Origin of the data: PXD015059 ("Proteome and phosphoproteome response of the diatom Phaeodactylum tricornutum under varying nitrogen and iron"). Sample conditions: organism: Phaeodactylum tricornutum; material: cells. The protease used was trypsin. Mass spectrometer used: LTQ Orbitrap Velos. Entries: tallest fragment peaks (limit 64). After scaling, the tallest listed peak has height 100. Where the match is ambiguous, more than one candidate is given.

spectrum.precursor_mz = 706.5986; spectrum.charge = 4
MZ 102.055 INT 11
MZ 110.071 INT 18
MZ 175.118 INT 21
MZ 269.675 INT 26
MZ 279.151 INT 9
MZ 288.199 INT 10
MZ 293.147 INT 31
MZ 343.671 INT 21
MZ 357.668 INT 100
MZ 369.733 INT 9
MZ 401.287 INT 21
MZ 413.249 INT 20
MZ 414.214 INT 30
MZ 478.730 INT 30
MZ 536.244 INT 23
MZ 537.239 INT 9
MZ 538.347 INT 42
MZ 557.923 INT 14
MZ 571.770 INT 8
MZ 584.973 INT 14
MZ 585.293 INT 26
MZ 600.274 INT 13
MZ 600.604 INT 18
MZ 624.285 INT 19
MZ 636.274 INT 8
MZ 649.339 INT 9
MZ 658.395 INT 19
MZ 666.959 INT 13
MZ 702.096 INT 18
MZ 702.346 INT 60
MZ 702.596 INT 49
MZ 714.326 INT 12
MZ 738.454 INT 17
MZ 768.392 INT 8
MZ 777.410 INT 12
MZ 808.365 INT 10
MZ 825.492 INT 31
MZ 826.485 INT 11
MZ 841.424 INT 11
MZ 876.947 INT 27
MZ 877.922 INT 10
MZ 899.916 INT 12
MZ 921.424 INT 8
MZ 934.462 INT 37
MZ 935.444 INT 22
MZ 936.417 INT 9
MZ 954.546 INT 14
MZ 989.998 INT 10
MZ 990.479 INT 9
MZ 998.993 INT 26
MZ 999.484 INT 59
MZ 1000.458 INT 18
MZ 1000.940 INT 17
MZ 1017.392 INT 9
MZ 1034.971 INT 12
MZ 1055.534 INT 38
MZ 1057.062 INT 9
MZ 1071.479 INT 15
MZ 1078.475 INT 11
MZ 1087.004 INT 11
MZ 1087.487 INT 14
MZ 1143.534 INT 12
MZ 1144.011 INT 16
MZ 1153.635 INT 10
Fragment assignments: y1 (175.118) | y2 (288.199) | y3 (401.287) | y4 (538.347) | y4++ (269.675) | y6 (738.454) | y6++ (369.733) | y7 (825.492) | y7++ (413.249) | y8 (954.546) | y10 (1153.635) | y15++ (841.424) | y16++ (876.947) | y16+++ (584.973) | y17++ (934.462) | y18++ (998.993) | y19++ (1055.534) | b4 (585.293) | b4++ (293.147) | b5 (714.326) | b5++ (357.668) | b6++ (414.214) | b7++ (478.730) | b8 (1071.479) | b8++ (536.244) | b9++ (571.770) | b10++ (636.274) | b15++ (899.916) | b15+++ (600.274) | b16++ (935.444) | b17+++ (666.959) | b20++ (1143.534) | b21+++ (808.365) | y14-NH3++ (768.392) | y18-H2O++ (989.998) | y18-NH3++ (990.479) | b18-NH3++ (1034.971) | b19-NH3++ (1078.475) | precursor-H2O++++ (702.096) | precursor-NH3++++ (702.346) | immonium E (102.055) | immonium H (110.071) | b15+++ isotope (600.604) | precursor-NH3++++ isotope (702.596)
Proposed peptide: RYQHELEDAEGRADQAESSLHLIR - high, 99%
Mods: none; Chemical formula: C118H187N39O42; Calculated monoisotopic mass: 2822.3696 Da; Error: -1.5 ppm; Matched intensity: 76%; Bond coverage: 16 of 23; Precursor neutral mass: 2822.365 Da; Order not shown by the fragments: R1-H4, G11-D14, S19-L20